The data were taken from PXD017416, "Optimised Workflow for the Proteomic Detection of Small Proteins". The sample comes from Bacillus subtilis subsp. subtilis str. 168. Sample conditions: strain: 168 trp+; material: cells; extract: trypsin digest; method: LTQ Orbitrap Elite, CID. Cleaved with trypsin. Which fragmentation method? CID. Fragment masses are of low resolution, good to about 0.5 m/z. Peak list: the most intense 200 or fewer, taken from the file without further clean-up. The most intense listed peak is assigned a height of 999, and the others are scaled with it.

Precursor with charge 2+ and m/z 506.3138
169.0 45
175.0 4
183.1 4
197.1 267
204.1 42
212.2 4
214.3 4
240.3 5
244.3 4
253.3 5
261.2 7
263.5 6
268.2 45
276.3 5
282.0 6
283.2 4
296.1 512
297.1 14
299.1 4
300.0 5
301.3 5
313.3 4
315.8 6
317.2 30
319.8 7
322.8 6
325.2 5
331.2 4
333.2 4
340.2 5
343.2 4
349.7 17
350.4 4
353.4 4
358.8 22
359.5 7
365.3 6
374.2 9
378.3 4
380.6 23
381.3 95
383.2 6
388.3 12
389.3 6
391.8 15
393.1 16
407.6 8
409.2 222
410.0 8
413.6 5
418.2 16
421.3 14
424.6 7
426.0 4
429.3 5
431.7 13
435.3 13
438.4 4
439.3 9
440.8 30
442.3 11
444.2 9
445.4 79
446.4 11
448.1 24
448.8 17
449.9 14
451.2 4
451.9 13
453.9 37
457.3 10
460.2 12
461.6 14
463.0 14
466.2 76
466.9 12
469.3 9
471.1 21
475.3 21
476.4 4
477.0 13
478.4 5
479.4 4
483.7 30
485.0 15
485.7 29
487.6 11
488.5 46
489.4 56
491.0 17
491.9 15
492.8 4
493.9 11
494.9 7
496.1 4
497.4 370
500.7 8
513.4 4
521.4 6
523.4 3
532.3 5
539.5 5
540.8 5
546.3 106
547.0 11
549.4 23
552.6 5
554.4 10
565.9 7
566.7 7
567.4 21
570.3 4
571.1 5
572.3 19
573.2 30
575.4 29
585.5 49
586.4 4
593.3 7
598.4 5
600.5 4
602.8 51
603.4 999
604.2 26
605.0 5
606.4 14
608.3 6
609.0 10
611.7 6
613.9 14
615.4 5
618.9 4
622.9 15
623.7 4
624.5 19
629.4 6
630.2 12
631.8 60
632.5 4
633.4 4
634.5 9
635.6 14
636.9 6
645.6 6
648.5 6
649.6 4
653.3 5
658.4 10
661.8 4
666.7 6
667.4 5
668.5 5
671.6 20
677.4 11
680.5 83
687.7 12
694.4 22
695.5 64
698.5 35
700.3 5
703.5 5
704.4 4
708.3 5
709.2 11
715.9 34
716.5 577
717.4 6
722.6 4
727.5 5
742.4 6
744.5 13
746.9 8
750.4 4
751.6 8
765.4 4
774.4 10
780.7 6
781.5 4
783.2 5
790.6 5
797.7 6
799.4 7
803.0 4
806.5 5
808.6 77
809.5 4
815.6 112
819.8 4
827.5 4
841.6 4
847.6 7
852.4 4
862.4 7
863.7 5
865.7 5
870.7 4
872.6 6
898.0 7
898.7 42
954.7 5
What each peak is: no ion series assigned
Call: unidentified